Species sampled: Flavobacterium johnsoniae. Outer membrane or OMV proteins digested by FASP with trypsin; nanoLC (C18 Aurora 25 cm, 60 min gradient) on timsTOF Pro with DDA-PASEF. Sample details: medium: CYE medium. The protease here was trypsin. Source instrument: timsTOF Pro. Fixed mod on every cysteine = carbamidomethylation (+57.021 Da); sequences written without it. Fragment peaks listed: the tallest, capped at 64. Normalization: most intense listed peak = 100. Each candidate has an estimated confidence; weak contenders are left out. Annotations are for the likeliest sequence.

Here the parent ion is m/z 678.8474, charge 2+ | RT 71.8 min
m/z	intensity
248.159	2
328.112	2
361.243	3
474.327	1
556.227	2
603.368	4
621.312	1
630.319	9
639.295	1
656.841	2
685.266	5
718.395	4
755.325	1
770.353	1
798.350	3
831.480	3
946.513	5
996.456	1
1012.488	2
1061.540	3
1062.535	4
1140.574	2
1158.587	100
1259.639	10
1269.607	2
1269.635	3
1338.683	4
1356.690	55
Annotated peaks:
| m/z | ion |
|---|---|
| 248.16 | y2 +TK |
| 361.24 | y3 +L |
| 474.33 | y4 +L |
| 603.37 | y5 +E |
| 718.40 | y6 +D |
| 831.48 | y7 +L |
| 946.51 | y8 +D |
| 1061.54 | y9 +D |
| 1158.59 | y10 +P |
| 1259.64 | y11 +T |
| 630.32 | y11++ |
| 639.30 | b6 |
| 996.46 | b9 +DEL |
| 1140.57 | y10-H2O |
| 621.31 | y11-H2O++ |
| 1356.69 | precursor |
| 328.11 | internal PDD |
| 556.23 | internal PDDLD |
| 685.27 | internal PDDLDE |
| 1062.54 | y9 isotope |
Peptide call: PTPDDLDELLTK - 99%
Modified residues: none
Molecular formula: C59H97N13O23
Precursor mass error: -1.3 ppm
Explained intensity: 92%
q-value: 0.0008
Neutral mass: 1355.680 Da
Termini: one end was not made by the enzyme
Residues the ladder does not order: T11-K12